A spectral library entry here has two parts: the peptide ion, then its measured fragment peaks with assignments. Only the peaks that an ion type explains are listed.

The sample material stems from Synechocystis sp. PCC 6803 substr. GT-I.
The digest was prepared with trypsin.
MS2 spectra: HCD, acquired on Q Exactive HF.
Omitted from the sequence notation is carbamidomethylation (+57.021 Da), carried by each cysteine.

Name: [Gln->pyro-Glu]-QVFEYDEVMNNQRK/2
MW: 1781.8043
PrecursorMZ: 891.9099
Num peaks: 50
129.10 5 y1-H2O
136.08 13 imm Y
147.11 7 y1
245.08 9 internal DE
249.12 8 internal FE-CO
277.12 100 internal FE
279.10 8 internal YD
303.21 11 y2
330.18 10 a3
358.18 66 b3
390.13 10 internal EYD-H2O
408.14 28 internal EYD
431.27 11 y3
440.18 8 internal FEY
459.22 10 a4
487.22 69 b4
500.75 7 y8-H2O²⁺
509.76 18 y8²⁺
528.29 5 y4-NH3
545.32 21 y4
555.21 11 internal FEYD
567.27 10 y9²⁺
622.29 4 a5
642.33 11 y5-NH3
648.80 35 y10²⁺
650.28 24 b5
659.36 46 y5
704.32 7 y11-H2O²⁺
713.33 17 y11²⁺
765.31 15 b6
773.37 21 y6-NH3
786.86 18 y12²⁺
790.40 95 y6
872.44 7 y7-NH3
882.90 9 parent-H2O²⁺
883.40 21 parent-NH3²⁺
889.47 47 y7
894.35 12 b7
993.42 4 b8
1000.50 7 y8-H2O
1001.49 9 y8-NH3
1018.51 49 y8
1115.53 6 y9-H2O
1116.51 15 y9-NH3
1133.54 75 y9
1279.58 9 y10-NH3
1296.60 52 y10
1407.63 5 y11-H2O
1408.62 5 y11-NH3
1425.64 12 y11
Match confidence: very strong, 99%

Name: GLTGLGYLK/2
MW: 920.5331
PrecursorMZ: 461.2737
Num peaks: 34
74.06 15 imm T
84.08 5 imm K-NH3
86.10 67 imm L/I
129.10 10 y1-H2O
130.09 8 y1-NH3
131.08 3 internal TG-CO
136.08 4 imm Y
141.07 1 internal TG-H2O
143.12 100 a2
147.11 19 y1
159.08 5 internal TG
171.11 26 b2
215.14 1 internal LT
221.09 1 internal GY
228.13 10 internal GLG
242.19 3 y2-H2O
254.15 2 b3-H2O
260.20 11 y2
272.16 5 b3
311.17 5 b4-H2O
329.18 3 b4
334.18 3 internal LGY
367.22 5 y7-H2O²⁺
376.22 3 y7²⁺
391.20 3 internal GLGY
423.26 3 y3
423.76 3 y8-H2O²⁺
424.26 3 b5-H2O
452.27 13 parent-H2O²⁺
480.28 16 y4
593.37 9 y5
644.34 4 b7-H2O
650.39 19 y6
751.44 20 y7
Match confidence: very strong, 99%